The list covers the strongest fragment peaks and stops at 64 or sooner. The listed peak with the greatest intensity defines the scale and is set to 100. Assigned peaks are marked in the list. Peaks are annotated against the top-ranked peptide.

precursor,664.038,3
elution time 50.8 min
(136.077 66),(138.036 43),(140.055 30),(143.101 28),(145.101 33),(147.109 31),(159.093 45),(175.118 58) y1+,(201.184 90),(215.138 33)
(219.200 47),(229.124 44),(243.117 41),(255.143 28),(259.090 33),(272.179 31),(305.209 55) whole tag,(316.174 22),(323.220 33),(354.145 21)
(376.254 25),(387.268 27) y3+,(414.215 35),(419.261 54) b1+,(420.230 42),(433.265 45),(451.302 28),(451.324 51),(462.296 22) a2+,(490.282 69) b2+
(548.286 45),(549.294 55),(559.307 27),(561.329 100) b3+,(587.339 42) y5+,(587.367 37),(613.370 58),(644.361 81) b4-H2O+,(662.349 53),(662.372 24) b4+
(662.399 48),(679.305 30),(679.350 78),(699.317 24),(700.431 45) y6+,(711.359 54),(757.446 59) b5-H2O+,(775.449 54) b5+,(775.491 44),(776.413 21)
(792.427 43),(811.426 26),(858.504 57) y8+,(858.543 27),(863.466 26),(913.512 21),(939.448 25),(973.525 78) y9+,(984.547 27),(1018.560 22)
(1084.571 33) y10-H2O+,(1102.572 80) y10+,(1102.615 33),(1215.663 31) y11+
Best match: [iTRAQ8plex]-NAATLIEDGTLAELVR, probability 0.99
Molecular formula: C79[13C]7H148N23[15N]O29
Explained intensity: 36%
Neutral mass: 1989.092 Da

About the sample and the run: The sample was sourced from Arachis hypogaea. Experimental condition: run type: fraction series; material: shell; extract: high-pH reversed-phase peptide fraction; itraq channels: mixed treatment conditions. The digestion used trypsin. Measured on TripleTOF 5600.